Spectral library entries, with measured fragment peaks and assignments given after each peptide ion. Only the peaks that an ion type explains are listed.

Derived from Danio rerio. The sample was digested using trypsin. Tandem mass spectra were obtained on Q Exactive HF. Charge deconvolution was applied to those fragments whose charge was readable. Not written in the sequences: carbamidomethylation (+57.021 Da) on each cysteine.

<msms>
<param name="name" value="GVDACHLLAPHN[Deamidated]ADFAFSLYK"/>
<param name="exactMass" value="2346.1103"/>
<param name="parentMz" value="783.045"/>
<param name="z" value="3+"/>
<mz>173.129 183.113 201.124 207.125 235.120 251.150 253.094 272.125 310.177 315.165 343.160 350.146 364.236 421.184 510.291 640.250 643.803 657.321 705.840 725.341 753.333 797.891 798.394 845.887 866.421 875.472 909.461 919.432 937.458 962.939 990.497 1038.494 1061.533 1096.014 1171.574 1176.558 1313.614 1410.663 1472.659 1594.776 1619.736 1844.928 1906.862 2004.967 2191.018 2347.111</mz>
<ab>860 650 1660 854 2369 1245 674 2551 4255 1133 690 1166 983 798 1580 800 1086 1853 3374 2140 4565 745 1307 1735 5713 1603 809 1170 8843 829 2223 668 7231 891 1199 10000 1644 1985 1786 900 1410 3123 3916 1006 2629 8589</ab>
<annotation>"SL-28 internal" "SL-18 internal" "SL internal" "PH-28 internal" "PH internal" "HL internal" "HN[Deamidated] internal" "b3" "y2" "a4" "b4" "PHN[Deamidated] internal" "HLL internal" "APHN[Deamidated] internal" "y4" "b6" "b12^2" "y11^2" "y12^2" "a7" "b7" "y14^2" "y14^2 iso1" "b16^2" "b8" "y7" "a9" "b17^2" "b9" "b18^2" "y8" "y18^2" "y9" "y19^2" "b11" "y10" "y11" "y12" "b14" "y14" "b15" "y16" "b18-18" "y17" "y19" "parent"</annotation>
</msms>
Probability: 99%